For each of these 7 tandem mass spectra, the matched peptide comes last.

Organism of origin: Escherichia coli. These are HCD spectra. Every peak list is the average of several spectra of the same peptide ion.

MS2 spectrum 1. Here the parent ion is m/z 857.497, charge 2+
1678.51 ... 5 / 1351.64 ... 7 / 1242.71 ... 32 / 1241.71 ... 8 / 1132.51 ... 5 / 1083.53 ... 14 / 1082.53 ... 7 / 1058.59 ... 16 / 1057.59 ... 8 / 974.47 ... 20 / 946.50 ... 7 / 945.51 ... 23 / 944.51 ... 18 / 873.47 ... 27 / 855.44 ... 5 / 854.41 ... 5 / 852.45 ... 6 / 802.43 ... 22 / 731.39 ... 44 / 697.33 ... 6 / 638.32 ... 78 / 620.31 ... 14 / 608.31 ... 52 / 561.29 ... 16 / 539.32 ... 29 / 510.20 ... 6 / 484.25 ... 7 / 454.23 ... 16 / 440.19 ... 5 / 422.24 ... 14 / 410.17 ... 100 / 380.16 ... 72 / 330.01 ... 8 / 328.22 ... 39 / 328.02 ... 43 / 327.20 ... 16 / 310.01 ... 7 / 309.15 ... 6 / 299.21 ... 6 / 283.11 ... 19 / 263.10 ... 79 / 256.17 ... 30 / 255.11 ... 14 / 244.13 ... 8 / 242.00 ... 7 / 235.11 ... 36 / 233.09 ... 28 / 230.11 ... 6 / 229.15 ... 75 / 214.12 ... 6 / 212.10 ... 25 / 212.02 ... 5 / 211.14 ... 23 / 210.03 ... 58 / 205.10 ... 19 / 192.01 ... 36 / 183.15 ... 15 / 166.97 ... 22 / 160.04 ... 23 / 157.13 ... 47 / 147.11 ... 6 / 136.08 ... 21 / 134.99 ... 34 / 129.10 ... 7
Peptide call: TRSKAILAAAGIAEDVK
Chance of being right: 98%
Modified residues: none; Molecular formula: C74H132N22O24; Matched intensity: 16%; Organism: Escherichia coli
Assigned peaks:
1678.51 ... 5 (n/a) / 1351.64 ... 7 (n/a) / 1242.71 ... 32 (n/a) / 1241.71 ... 8 (y13) / 1132.51 ... 5 (n/a) / 1083.53 ... 14 (n/a) / 1082.53 ... 7 (n/a) / 1058.59 ... 16 (n/a) / 1057.59 ... 8 (y11) / 974.47 ... 20 (n/a) / 946.50 ... 7 (n/a) / 945.51 ... 23 (n/a) / 944.51 ... 18 (y10) / 873.47 ... 27 (y9) / 855.44 ... 5 (n/a) / 854.41 ... 5 (n/a) / 852.45 ... 6 (n/a) / 802.43 ... 22 (y8) / 731.39 ... 44 (y7) / 697.33 ... 6 (n/a) / 638.32 ... 78 (n/a) / 620.31 ... 14 (n/a) / 608.31 ... 52 (n/a) / 561.29 ... 16 (y5) / 539.32 ... 29 (n/a) / 510.20 ... 6 (n/a) / 484.25 ... 7 (n/a) / 454.23 ... 16 (n/a) / 440.19 ... 5 (n/a) / 422.24 ... 14 (n/a) / 410.17 ... 100 (n/a) / 380.16 ... 72 (n/a) / 330.01 ... 8 (n/a) / 328.22 ... 39 (n/a) / 328.02 ... 43 (n/a) / 327.20 ... 16 (n/a) / 310.01 ... 7 (n/a) / 309.15 ... 6 (n/a) / 299.21 ... 6 (n/a) / 283.11 ... 19 (n/a) / 263.10 ... 79 (n/a) / 256.17 ... 30 (n/a) / 255.11 ... 14 (n/a) / 244.13 ... 8 (n/a) / 242.00 ... 7 (n/a) / 235.11 ... 36 (n/a) / 233.09 ... 28 (n/a) / 230.11 ... 6 (n/a) / 229.15 ... 75 (y2-NH3) / 214.12 ... 6 (n/a) / 212.10 ... 25 (n/a) / 212.02 ... 5 (n/a) / 211.14 ... 23 (n/a) / 210.03 ... 58 (n/a) / 205.10 ... 19 (n/a) / 192.01 ... 36 (n/a) / 183.15 ... 15 (n/a) / 166.97 ... 22 (n/a) / 160.04 ... 23 (n/a) / 157.13 ... 47 (n/a) / 147.11 ... 6 (y1) / 136.08 ... 21 (n/a) / 134.99 ... 34 (n/a) / 129.10 ... 7 (y1-H2O)

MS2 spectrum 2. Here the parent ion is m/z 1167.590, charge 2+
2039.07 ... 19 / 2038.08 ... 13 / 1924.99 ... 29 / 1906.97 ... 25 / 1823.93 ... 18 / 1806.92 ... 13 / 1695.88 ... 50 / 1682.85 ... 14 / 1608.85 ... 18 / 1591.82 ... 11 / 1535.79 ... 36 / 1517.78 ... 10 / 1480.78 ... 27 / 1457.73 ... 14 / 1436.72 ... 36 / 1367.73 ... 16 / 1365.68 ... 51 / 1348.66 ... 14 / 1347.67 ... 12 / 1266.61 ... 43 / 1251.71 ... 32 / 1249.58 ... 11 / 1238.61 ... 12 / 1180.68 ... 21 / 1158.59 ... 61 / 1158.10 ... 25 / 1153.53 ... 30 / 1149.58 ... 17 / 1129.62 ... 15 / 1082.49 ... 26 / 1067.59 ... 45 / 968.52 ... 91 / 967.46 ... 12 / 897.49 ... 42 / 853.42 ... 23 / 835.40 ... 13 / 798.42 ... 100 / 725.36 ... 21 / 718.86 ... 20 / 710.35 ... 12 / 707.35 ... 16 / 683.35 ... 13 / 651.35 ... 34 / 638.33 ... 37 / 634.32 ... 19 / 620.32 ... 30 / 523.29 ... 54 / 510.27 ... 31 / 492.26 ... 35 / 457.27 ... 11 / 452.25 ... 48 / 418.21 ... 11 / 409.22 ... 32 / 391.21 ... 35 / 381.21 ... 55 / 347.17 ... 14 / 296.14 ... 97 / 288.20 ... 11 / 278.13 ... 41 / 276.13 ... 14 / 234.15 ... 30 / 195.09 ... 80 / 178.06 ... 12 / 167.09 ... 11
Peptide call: GHTLTQSQNDALVAVF(+0.98)QAAFSK
Chance of being right: 99%
Modified residues: deamidation on F16; Molecular formula: C103H160N28O34; Matched intensity: 64%; Organism: Escherichia coli
Assigned peaks:
2039.07 ... 19 (n/a) / 2038.08 ... 13 (n/a) / 1924.99 ... 29 (n/a) / 1906.97 ... 25 (n/a) / 1823.93 ... 18 (n/a) / 1806.92 ... 13 (y17-H2O) / 1695.88 ... 50 (n/a) / 1682.85 ... 14 (n/a) / 1608.85 ... 18 (n/a) / 1591.82 ... 11 (y15-H2O) / 1535.79 ... 36 (b15) / 1517.78 ... 10 (b15-H2O) / 1480.78 ... 27 (n/a) / 1457.73 ... 14 (n/a) / 1436.72 ... 36 (b14) / 1367.73 ... 16 (y13) / 1365.68 ... 51 (b13) / 1348.66 ... 14 (b13-NH3) / 1347.67 ... 12 (b13-H2O) / 1266.61 ... 43 (b12) / 1251.71 ... 32 (n/a) / 1249.58 ... 11 (b12-NH3) / 1238.61 ... 12 (a12) / 1180.68 ... 21 (n/a) / 1158.59 ... 61 (precursor-H2O²⁺) / 1158.10 ... 25 (n/a) / 1153.53 ... 30 (b11) / 1149.58 ... 17 (n/a) / 1129.62 ... 15 (n/a) / 1082.49 ... 26 (b10) / 1067.59 ... 45 (n/a) / 968.52 ... 91 (n/a) / 967.46 ... 12 (b9) / 897.49 ... 42 (n/a) / 853.42 ... 23 (b8) / 835.40 ... 13 (b8-H2O) / 798.42 ... 100 (n/a) / 725.36 ... 21 (b7) / 718.86 ... 20 (b14²⁺) / 710.35 ... 12 (b14-NH3²⁺) / 707.35 ... 16 (b7-H2O) / 683.35 ... 13 (b13²⁺) / 651.35 ... 34 (y6) / 638.33 ... 37 (b6) / 634.32 ... 19 (y6-NH3) / 620.32 ... 30 (b6-H2O) / 523.29 ... 54 (y5) / 510.27 ... 31 (b5) / 492.26 ... 35 (b5-H2O) / 457.27 ... 11 (n/a) / 452.25 ... 48 (y4) / 418.21 ... 11 (QAAF internal) / 409.22 ... 32 (b4) / 391.21 ... 35 (b4-H2O) / 381.21 ... 55 (y3) / 347.17 ... 14 (n/a) / 296.14 ... 97 (b3) / 288.20 ... 11 (n/a) / 278.13 ... 41 (b3-H2O) / 276.13 ... 14 (n/a) / 234.15 ... 30 (y2) / 195.09 ... 80 (b2) / 178.06 ... 12 (n/a) / 167.09 ... 11 (a2)

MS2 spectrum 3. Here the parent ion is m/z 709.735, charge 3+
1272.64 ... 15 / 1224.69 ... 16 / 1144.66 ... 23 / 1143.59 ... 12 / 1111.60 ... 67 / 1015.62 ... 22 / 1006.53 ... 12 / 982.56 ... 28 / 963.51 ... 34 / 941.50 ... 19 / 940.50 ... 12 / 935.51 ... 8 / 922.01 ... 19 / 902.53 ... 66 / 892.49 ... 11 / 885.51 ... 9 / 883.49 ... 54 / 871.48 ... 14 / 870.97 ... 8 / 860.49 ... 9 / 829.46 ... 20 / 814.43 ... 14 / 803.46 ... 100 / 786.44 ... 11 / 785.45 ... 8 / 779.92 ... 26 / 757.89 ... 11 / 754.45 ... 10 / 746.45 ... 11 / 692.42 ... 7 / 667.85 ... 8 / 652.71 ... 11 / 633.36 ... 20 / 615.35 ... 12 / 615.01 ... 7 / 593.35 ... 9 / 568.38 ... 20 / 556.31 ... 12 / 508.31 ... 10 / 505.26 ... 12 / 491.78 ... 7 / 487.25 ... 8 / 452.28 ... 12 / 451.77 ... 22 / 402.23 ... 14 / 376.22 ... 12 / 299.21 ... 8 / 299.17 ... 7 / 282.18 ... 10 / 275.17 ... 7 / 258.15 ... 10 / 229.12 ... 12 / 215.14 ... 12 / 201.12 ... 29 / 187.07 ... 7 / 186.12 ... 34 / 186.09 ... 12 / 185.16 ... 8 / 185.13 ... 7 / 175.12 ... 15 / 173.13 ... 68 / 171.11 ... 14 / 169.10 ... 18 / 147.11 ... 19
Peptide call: (+58.01)-GIIKVGEEVEIVGIKETQK
Chance of being right: 99%
Modified residues: carboxymethylation on the N-terminus; Molecular formula: C94H163N23O32; Matched intensity: 45%
Assigned peaks:
1272.64 ... 15 (n/a) / 1224.69 ... 16 (n/a) / 1144.66 ... 23 (y10) / 1143.59 ... 12 (n/a) / 1111.60 ... 67 (n/a) / 1015.62 ... 22 (y9) / 1006.53 ... 12 (n/a) / 982.56 ... 28 (n/a) / 963.51 ... 34 (n/a) / 941.50 ... 19 (n/a) / 940.50 ... 12 (n/a) / 935.51 ... 8 (n/a) / 922.01 ... 19 (n/a) / 902.53 ... 66 (y8) / 892.49 ... 11 (n/a) / 885.51 ... 9 (y8-NH3) / 883.49 ... 54 (n/a) / 871.48 ... 14 (n/a) / 870.97 ... 8 (n/a) / 860.49 ... 9 (n/a) / 829.46 ... 20 (y15²⁺) / 814.43 ... 14 (n/a) / 803.46 ... 100 (y7) / 786.44 ... 11 (y7-NH3) / 785.45 ... 8 (y7-H2O) / 779.92 ... 26 (y14²⁺) / 757.89 ... 11 (n/a) / 754.45 ... 10 (n/a) / 746.45 ... 11 (y6) / 692.42 ... 7 (n/a) / 667.85 ... 8 (n/a) / 652.71 ... 11 (n/a) / 633.36 ... 20 (y5) / 615.35 ... 12 (y5-H2O) / 615.01 ... 7 (n/a) / 593.35 ... 9 (n/a) / 568.38 ... 20 (n/a) / 556.31 ... 12 (n/a) / 508.31 ... 10 (y9²⁺) / 505.26 ... 12 (y4) / 491.78 ... 7 (n/a) / 487.25 ... 8 (y4-H2O) / 452.28 ... 12 (y8²⁺+i) / 451.77 ... 22 (y8²⁺) / 402.23 ... 14 (y7²⁺) / 376.22 ... 12 (y3) / 299.21 ... 8 (GIK internal) / 299.17 ... 7 (n/a) / 282.18 ... 10 (n/a) / 275.17 ... 7 (y2) / 258.15 ... 10 (y2-NH3) / 229.12 ... 12 (b2) / 215.14 ... 12 (n/a) / 201.12 ... 29 (a2) / 187.07 ... 7 (GE internal) / 186.12 ... 34 (n/a) / 186.09 ... 12 (n/a) / 185.16 ... 8 (n/a) / 185.13 ... 7 (n/a) / 175.12 ... 15 (n/a) / 173.13 ... 68 (n/a) / 171.11 ... 14 (GI internal) / 169.10 ... 18 (n/a) / 147.11 ... 19 (y1)

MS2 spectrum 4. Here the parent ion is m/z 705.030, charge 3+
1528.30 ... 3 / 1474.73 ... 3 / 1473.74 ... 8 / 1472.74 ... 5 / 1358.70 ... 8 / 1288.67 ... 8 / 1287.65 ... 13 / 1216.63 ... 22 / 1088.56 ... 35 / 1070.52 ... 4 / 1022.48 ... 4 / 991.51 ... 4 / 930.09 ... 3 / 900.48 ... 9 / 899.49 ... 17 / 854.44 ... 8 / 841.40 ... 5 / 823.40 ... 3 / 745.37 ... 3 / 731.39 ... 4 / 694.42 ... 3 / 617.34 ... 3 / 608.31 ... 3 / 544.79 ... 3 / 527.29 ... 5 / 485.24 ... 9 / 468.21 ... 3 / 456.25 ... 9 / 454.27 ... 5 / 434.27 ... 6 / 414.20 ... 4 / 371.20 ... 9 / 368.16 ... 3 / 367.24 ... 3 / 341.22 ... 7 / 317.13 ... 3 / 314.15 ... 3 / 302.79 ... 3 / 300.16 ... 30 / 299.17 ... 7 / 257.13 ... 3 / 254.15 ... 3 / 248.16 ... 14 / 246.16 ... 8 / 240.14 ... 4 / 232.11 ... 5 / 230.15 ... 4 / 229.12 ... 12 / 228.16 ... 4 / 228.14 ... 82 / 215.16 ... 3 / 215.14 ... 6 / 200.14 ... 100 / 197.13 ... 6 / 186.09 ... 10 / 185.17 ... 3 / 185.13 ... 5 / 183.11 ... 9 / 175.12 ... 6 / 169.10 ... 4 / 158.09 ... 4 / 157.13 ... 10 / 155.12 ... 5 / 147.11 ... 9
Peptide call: (+58.01)-VAIDAINAAGAPHC(+57.02)FLSVTK
Chance of being right: 99%
Modified residues: carboxymethylation on the N-terminus and carbamidomethylation on C14; Molecular formula: C93H149N25O29S; Matched intensity: 36%; Organism: Escherichia coli
Assigned peaks:
1528.30 ... 3 (n/a) / 1474.73 ... 3 (y14+2i) / 1473.74 ... 8 (y14+i) / 1472.74 ... 5 (y14) / 1358.70 ... 8 (y13) / 1288.67 ... 8 (y12+i) / 1287.65 ... 13 (y12) / 1216.63 ... 22 (y11) / 1088.56 ... 35 (y9) / 1070.52 ... 4 (n/a) / 1022.48 ... 4 (n/a) / 991.51 ... 4 (y8) / 930.09 ... 3 (n/a) / 900.48 ... 9 (n/a) / 899.49 ... 17 (n/a) / 854.44 ... 8 (y7) / 841.40 ... 5 (n/a) / 823.40 ... 3 (n/a) / 745.37 ... 3 (n/a) / 731.39 ... 4 (n/a) / 694.42 ... 3 (y6) / 617.34 ... 3 (n/a) / 608.31 ... 3 (n/a) / 544.79 ... 3 (y9²⁺) / 527.29 ... 5 (n/a) / 485.24 ... 9 (n/a) / 468.21 ... 3 (n/a) / 456.25 ... 9 (n/a) / 454.27 ... 5 (n/a) / 434.27 ... 6 (y4) / 414.20 ... 4 (DAIN internal) / 371.20 ... 9 (AIDA internal) / 368.16 ... 3 (n/a) / 367.24 ... 3 (n/a) / 341.22 ... 7 (n/a) / 317.13 ... 3 (n/a) / 314.15 ... 3 (NAAG internal) / 302.79 ... 3 (n/a) / 300.16 ... 30 (AID internal) / 299.17 ... 7 (AIN internal) / 257.13 ... 3 (NAA internal) / 254.15 ... 3 (n/a) / 248.16 ... 14 (y2) / 246.16 ... 8 (n/a) / 240.14 ... 4 (n/a) / 232.11 ... 5 (n/a) / 230.15 ... 4 (y2-H2O) / 229.12 ... 12 (b2) / 228.16 ... 4 (n/a) / 228.14 ... 82 (n/a) / 215.16 ... 3 (n/a) / 215.14 ... 6 (n/a) / 200.14 ... 100 (n/a) / 197.13 ... 6 (n/a) / 186.09 ... 10 (n/a) / 185.17 ... 3 (n/a) / 185.13 ... 5 (n/a) / 183.11 ... 9 (n/a) / 175.12 ... 6 (n/a) / 169.10 ... 4 (n/a) / 158.09 ... 4 (n/a) / 157.13 ... 10 (n/a) / 155.12 ... 5 (n/a) / 147.11 ... 9 (y1)

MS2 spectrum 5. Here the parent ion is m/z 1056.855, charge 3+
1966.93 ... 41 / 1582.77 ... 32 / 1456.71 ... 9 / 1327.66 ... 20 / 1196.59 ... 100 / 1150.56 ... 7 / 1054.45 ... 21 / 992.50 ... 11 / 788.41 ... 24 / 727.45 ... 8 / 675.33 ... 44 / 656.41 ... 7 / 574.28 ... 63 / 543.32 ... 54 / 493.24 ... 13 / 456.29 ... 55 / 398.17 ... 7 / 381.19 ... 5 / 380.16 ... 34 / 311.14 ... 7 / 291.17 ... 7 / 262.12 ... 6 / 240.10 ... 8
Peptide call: SEEKASTPAQRQQASLEEQNNDALSPAIR
Chance of being right: 90%
Modified residues: none; Molecular formula: C129H214N42O51; Matched intensity: 34%; Organism: Escherichia coli
Assigned peaks:
1966.93 ... 41 (n/a) / 1582.77 ... 32 (b15-NH3) / 1456.71 ... 9 (y13) / 1327.66 ... 20 (y12) / 1196.59 ... 100 (n/a) / 1150.56 ... 7 (n/a) / 1054.45 ... 21 (n/a) / 992.50 ... 11 (y18²⁺) / 788.41 ... 24 (n/a) / 727.45 ... 8 (y7) / 675.33 ... 44 (n/a) / 656.41 ... 7 (y6) / 574.28 ... 63 (n/a) / 543.32 ... 54 (y5) / 493.24 ... 13 (n/a) / 456.29 ... 55 (y4) / 398.17 ... 7 (n/a) / 381.19 ... 5 (n/a) / 380.16 ... 34 (n/a) / 311.14 ... 7 (n/a) / 291.17 ... 7 (n/a) / 262.12 ... 6 (n/a) / 240.10 ... 8 (n/a)

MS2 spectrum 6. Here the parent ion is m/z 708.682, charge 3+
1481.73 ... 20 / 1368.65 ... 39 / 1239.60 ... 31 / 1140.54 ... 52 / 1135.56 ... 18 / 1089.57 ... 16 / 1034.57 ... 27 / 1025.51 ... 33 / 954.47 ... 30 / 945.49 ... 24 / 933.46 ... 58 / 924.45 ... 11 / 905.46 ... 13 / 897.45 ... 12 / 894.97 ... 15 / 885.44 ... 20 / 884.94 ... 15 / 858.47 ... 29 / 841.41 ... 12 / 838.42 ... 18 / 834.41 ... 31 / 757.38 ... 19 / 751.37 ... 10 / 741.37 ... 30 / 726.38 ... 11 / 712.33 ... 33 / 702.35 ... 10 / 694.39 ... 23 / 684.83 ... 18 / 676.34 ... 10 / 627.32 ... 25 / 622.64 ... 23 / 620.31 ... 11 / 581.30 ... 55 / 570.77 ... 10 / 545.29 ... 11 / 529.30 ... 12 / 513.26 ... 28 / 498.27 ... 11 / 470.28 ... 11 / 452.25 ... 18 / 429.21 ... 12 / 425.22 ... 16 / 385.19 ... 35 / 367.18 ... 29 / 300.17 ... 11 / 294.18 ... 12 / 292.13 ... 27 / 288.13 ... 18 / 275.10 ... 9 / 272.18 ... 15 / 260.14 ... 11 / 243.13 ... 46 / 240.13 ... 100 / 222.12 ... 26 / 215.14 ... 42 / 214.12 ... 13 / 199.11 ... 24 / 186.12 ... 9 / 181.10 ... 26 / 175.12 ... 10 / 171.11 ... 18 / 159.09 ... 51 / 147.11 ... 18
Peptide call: EKPTWLEVDAGK(+58.01)MEGTFK
Chance of being right: 90%
Modified residues: carboxymethylation on K12; Molecular formula: C95H146N22O31S; Matched intensity: 24%; Organism: Escherichia coli
Assigned peaks:
1481.73 ... 20 (n/a) / 1368.65 ... 39 (n/a) / 1239.60 ... 31 (n/a) / 1140.54 ... 52 (n/a) / 1135.56 ... 18 (n/a) / 1089.57 ... 16 (n/a) / 1034.57 ... 27 (n/a) / 1025.51 ... 33 (n/a) / 954.47 ... 30 (n/a) / 945.49 ... 24 (n/a) / 933.46 ... 58 (n/a) / 924.45 ... 11 (n/a) / 905.46 ... 13 (n/a) / 897.45 ... 12 (n/a) / 894.97 ... 15 (n/a) / 885.44 ... 20 (n/a) / 884.94 ... 15 (n/a) / 858.47 ... 29 (n/a) / 841.41 ... 12 (n/a) / 838.42 ... 18 (n/a) / 834.41 ... 31 (n/a) / 757.38 ... 19 (n/a) / 751.37 ... 10 (n/a) / 741.37 ... 30 (n/a) / 726.38 ... 11 (PTWLEV internal) / 712.33 ... 33 (y6) / 702.35 ... 10 (n/a) / 694.39 ... 23 (n/a) / 684.83 ... 18 (n/a) / 676.34 ... 10 (n/a) / 627.32 ... 25 (PTWLE internal) / 622.64 ... 23 (n/a) / 620.31 ... 11 (n/a) / 581.30 ... 55 (n/a) / 570.77 ... 10 (n/a) / 545.29 ... 11 (n/a) / 529.30 ... 12 (n/a) / 513.26 ... 28 (n/a) / 498.27 ... 11 (PTWL internal) / 470.28 ... 11 (n/a) / 452.25 ... 18 (y4) / 429.21 ... 12 (WLE internal) / 425.22 ... 16 (n/a) / 385.19 ... 35 (PTW internal) / 367.18 ... 29 (PTW-H2O internal) / 300.17 ... 11 (n/a) / 294.18 ... 12 (y2) / 292.13 ... 27 (n/a) / 288.13 ... 18 (n/a) / 275.10 ... 9 (n/a) / 272.18 ... 15 (n/a) / 260.14 ... 11 (n/a) / 243.13 ... 46 (n/a) / 240.13 ... 100 (b2-H2O) / 222.12 ... 26 (n/a) / 215.14 ... 42 (n/a) / 214.12 ... 13 (n/a) / 199.11 ... 24 (n/a) / 186.12 ... 9 (n/a) / 181.10 ... 26 (n/a) / 175.12 ... 10 (n/a) / 171.11 ... 18 (n/a) / 159.09 ... 51 (imm. W) / 147.11 ... 18 (y1)

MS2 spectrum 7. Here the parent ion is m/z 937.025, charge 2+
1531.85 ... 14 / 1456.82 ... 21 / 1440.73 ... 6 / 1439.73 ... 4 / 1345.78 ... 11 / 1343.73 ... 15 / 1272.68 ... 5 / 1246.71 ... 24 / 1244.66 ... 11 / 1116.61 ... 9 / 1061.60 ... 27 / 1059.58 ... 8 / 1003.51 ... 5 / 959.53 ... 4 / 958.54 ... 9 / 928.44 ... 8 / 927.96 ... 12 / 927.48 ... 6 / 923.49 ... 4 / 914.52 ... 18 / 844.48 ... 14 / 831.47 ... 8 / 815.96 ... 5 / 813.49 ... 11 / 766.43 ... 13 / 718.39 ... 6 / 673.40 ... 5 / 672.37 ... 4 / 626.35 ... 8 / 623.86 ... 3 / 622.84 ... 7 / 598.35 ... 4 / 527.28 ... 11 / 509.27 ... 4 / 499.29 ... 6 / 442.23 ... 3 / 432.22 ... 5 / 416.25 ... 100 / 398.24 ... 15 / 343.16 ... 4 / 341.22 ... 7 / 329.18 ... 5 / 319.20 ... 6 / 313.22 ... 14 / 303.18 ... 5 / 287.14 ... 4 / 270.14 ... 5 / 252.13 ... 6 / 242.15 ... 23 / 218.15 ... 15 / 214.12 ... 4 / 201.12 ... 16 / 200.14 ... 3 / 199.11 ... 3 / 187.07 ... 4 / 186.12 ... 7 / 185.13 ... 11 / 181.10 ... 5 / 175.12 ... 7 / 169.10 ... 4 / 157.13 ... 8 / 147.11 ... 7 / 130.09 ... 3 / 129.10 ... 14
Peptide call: ALGVGEVK(+58.01)FTGQVLPTAK
Chance of being right: 99%
Modified residues: carboxymethylation on K8; Molecular formula: C85H141N21O26; Matched intensity: 58%; Organism: Escherichia coli
Assigned peaks:
1531.85 ... 14 (n/a) / 1456.82 ... 21 (n/a) / 1440.73 ... 6 (n/a) / 1439.73 ... 4 (n/a) / 1345.78 ... 11 (n/a) / 1343.73 ... 15 (n/a) / 1272.68 ... 5 (n/a) / 1246.71 ... 24 (n/a) / 1244.66 ... 11 (n/a) / 1116.61 ... 9 (n/a) / 1061.60 ... 27 (y10) / 1059.58 ... 8 (n/a) / 1003.51 ... 5 (n/a) / 959.53 ... 4 (b9) / 958.54 ... 9 (n/a) / 928.44 ... 8 (n/a) / 927.96 ... 12 (n/a) / 927.48 ... 6 (n/a) / 923.49 ... 4 (n/a) / 914.52 ... 18 (y9) / 844.48 ... 14 (n/a) / 831.47 ... 8 (n/a) / 815.96 ... 5 (n/a) / 813.49 ... 11 (y8) / 766.43 ... 13 (n/a) / 718.39 ... 6 (n/a) / 673.40 ... 5 (n/a) / 672.37 ... 4 (n/a) / 626.35 ... 8 (b7) / 623.86 ... 3 (n/a) / 622.84 ... 7 (n/a) / 598.35 ... 4 (a7) / 527.28 ... 11 (b6) / 509.27 ... 4 (b6-H2O) / 499.29 ... 6 (a6) / 442.23 ... 3 (n/a) / 432.22 ... 5 (n/a) / 416.25 ... 100 (y4) / 398.24 ... 15 (b5) / 343.16 ... 4 (GVGE internal) / 341.22 ... 7 (b4) / 329.18 ... 5 (n/a) / 319.20 ... 6 (y3) / 313.22 ... 14 (a4) / 303.18 ... 5 (n/a) / 287.14 ... 4 (TGQ internal) / 270.14 ... 5 (PTA internal) / 252.13 ... 6 (PTA-H2O internal) / 242.15 ... 23 (b3) / 218.15 ... 15 (y2) / 214.12 ... 4 (GVG internal) / 201.12 ... 16 (y2-NH3) / 200.14 ... 3 (y2-H2O) / 199.11 ... 3 (PT internal) / 187.07 ... 4 (GE internal) / 186.12 ... 7 (n/a) / 185.13 ... 11 (b2) / 181.10 ... 5 (PT-H2O internal) / 175.12 ... 7 (n/a) / 169.10 ... 4 (n/a) / 157.13 ... 8 (a2) / 147.11 ... 7 (y1) / 130.09 ... 3 (y1-NH3) / 129.10 ... 14 (y1-H2O)